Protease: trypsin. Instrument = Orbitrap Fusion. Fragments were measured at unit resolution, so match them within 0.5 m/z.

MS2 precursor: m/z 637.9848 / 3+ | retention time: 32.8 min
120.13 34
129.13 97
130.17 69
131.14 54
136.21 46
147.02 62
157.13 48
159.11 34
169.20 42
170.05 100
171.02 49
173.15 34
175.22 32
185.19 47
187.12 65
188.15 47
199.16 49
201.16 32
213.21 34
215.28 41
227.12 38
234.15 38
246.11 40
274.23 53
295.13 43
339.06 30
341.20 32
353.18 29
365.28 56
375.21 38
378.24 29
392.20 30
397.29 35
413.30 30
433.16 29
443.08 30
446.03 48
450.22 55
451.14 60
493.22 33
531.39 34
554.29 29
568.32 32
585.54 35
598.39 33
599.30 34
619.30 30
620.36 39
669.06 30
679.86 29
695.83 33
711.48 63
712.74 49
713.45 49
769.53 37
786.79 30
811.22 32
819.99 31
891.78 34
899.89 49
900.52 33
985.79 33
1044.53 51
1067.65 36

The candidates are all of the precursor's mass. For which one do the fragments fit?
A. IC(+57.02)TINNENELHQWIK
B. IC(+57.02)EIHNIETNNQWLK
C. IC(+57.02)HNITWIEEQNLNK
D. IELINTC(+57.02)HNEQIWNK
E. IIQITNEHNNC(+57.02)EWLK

Select A (IC(+57.02)TINNENELHQWIK). Number of matched b and y ions: 12 for A, 6 for B, 7 for C, 3 for D and 6 for E.

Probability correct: 0.99
Assignments: 129.13 y1-H2O+, 147.02 y1+, 159.11 immonium W, 246.11 a2+, 274.23 b2+, 375.21 b3+, 446.03 y3+, 599.30 y9++, 711.48 y5+, 712.74 y11++, 769.53 y12++, 819.99 y13++, 899.89 y14++, 1067.65 y8+